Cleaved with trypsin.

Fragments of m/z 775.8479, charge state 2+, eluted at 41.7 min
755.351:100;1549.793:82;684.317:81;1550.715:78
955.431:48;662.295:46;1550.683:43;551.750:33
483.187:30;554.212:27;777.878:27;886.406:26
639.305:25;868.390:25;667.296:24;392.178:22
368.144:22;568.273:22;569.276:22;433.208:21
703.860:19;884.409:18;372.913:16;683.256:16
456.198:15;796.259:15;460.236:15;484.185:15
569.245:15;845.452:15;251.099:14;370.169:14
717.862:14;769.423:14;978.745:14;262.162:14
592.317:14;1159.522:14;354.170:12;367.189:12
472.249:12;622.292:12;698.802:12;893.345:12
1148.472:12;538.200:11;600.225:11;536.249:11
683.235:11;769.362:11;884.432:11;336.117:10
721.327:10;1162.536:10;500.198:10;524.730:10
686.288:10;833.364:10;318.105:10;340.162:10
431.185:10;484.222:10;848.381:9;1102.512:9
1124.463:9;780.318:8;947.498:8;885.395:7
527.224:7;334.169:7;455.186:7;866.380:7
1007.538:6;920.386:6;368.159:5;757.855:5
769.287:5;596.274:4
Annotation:
DYG internal	336.117
YGF internal	368.159
b3	392.178
b4-H2O	431.185
DYGF internal	483.187
y10^2	551.750
a5	568.273
b5	596.274
b6	667.296
y6	684.317
y7	755.351
y8-H2O	866.380
y8	884.409
y9	955.431
y10	1102.512
y11	1159.522
Best match: IDYGFAEADTTYGK, probability 90%
Modifications: none | Chemical formula: C70H99N15O25 | Theoretical neutral mass: 1549.6937 Da | Precursor mass error: -8.0 ppm | Share of listed intensity explained: 30% | Peptide ends: one end was not made by the enzyme | Residues whose order the peaks leave open: I1-Y3, D9-K14